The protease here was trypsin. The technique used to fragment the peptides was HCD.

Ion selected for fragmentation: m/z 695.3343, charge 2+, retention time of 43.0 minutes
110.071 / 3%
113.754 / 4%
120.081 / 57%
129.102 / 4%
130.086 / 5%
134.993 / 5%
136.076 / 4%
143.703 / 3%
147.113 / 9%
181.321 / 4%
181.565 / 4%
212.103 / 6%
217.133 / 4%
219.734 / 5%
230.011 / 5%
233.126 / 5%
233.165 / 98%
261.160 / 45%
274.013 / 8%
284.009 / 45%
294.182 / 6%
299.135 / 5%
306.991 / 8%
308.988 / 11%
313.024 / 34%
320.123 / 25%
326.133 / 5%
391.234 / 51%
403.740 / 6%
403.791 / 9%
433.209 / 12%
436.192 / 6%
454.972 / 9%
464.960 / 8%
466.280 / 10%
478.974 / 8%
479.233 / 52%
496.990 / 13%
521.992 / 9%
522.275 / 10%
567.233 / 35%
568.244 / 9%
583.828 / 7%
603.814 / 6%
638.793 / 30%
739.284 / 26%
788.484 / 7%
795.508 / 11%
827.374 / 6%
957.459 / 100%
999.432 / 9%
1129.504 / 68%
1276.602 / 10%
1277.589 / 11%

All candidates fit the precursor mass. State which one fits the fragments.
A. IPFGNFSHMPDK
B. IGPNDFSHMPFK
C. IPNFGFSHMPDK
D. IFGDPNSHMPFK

Answer: D

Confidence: high
Marked peaks: 147.113: y1 | 294.182: y2 | 391.234: y3 | 522.275: y4 | 957.459: y8 | 479.233: y8++ | 1129.504: y10 | 638.793: y11++ | 261.160: b2 | 433.209: b4 | 999.432: b9 | 129.102: y1-H2O | 130.086: y1-NH3 | 233.165: a2 | 212.103: int. PN | 299.135: int. PNS | 320.123: int. FGD | 436.192: int. PNSH | 567.233: int. PNSHM | 110.071: imm(H) | 120.081: imm(F)